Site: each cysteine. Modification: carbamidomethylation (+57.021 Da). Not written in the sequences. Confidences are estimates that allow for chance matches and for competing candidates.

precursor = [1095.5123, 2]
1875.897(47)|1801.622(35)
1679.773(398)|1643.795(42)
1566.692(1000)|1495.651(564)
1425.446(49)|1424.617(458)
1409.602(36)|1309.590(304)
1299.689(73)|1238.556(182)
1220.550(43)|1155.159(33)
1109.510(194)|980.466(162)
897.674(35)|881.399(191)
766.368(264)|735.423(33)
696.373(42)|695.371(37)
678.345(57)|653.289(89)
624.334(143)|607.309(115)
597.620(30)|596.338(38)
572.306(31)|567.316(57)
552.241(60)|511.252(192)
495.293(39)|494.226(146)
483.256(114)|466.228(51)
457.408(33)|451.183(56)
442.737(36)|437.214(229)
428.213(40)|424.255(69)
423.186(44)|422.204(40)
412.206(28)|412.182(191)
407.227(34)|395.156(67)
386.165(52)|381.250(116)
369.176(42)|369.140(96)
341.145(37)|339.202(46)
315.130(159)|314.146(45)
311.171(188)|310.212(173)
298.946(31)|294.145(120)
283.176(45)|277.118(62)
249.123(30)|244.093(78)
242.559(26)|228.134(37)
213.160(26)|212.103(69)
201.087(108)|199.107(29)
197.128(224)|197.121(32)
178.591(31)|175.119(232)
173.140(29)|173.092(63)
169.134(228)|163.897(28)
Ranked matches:
1) AENPVIAADAEEVDLTDFDR	0.99
PTMs: none | Chemical formula: C93H144N24O37 | Calculated mass: 2189.0124 Da | Precursor error: -1.1 ppm | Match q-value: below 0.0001 | Protein match: DnaJ homolog subfamily A member 2 (dnaja2b, A0A8C4IER4) | Position in protein: 360-379 | Species: Dicentrarchus labrax | Precursor neutral mass: 2189.010 Da | Order not shown by the fragments: A1-E2, F18-D19
Identified fragments: {"int. PV-CO": 169.134, "a2": 173.092, "y1": 175.119, "int. PV": 197.128, "b2": 201.087, "int. NP": 212.103, "int. VI": 213.160, "int. EN": 244.093, "int. PVI": 310.212, "int. NPV": 311.171, "b3": 315.130, "int. ENP": 341.145, "int. PVIA": 381.250, "b4-NH3": 395.156, "b4": 412.182, "int. NPVI": 424.255, "y3": 437.214, "a5": 483.256, "b5-NH3": 494.226, "b5": 511.252, "y4": 552.241, "int. PVIAAD": 567.316, "a6": 596.338, "b6-NH3": 607.309, "b6": 624.334, "y5": 653.289, "b7-NH3": 678.345, "b7": 695.371, "y6": 766.368, "y7": 881.399, "y8": 980.466, "y9": 1109.510, "y10-H2O": 1220.550, "y10": 1238.556, "y11": 1309.590, "y12": 1424.617, "y13": 1495.651, "y14": 1566.692, "y15": 1679.773, "y17": 1875.897}

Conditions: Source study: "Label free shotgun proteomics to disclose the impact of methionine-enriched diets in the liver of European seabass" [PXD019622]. Source species: Dicentrarchus labrax. Experimental condition: material: liver; time: 85 days of feeding. The protease used was trypsin. Mass spectrometer used: Q Exactive.